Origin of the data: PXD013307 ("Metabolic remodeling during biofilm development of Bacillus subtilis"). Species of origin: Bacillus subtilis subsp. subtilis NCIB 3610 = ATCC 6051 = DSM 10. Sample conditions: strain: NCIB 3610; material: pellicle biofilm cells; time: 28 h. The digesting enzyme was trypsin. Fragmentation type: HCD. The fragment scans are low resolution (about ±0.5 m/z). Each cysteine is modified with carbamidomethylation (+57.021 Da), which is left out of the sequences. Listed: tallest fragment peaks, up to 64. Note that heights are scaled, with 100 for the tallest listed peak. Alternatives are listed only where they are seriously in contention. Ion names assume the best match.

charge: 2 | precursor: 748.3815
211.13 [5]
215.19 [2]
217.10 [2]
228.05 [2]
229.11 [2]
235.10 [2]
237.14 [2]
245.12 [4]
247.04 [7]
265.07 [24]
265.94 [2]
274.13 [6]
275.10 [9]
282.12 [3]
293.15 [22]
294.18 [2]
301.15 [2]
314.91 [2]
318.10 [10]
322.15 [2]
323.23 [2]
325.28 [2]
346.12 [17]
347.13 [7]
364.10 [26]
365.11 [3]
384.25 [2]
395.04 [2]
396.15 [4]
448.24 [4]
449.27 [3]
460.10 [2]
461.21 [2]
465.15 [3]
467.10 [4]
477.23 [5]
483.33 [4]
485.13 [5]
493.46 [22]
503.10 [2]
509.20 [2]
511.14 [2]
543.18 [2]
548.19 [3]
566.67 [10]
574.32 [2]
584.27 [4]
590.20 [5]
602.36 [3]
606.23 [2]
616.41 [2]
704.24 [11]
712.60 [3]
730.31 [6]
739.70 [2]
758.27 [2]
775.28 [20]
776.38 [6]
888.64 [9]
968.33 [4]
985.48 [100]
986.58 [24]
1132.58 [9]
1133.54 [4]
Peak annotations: 477.23 is y(4), 704.24 is y(6) +NI, 775.28 is y(7) +A, 888.64 is y(8) +I, 985.48 is y(9) +P, 493.46 is y(9) 2+, 1132.58 is y(10) +F, 566.67 is y(10) 2+, 602.36 is y(11) 2+ +A, 293.15 is b(2) +EY, 364.10 is b(3) +A, 511.14 is b(4) +F, 245.12 is y(2)-NH3, 460.10 is y(4)-NH3, 275.10 is b(2)-H2O, 265.07 is a(2), 346.12 is b(3)-H2O or y(3)-NH3, 365.11 is b(3) iso1, 776.38 is y(7) iso1, 986.58 is y(9) iso1
Best candidate: EYAFPIANINTSR
Confidence: near certain, 99%
Theoretical neutral mass: 1494.7467 Da
Cleavages seen: 7 of 12
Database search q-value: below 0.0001
Protein's organism: Bacillus subtilis
Measured neutral mass: 1494.748 Da
Order not fixed by the main ion series: E1-Y2, N8-I9, N10-R13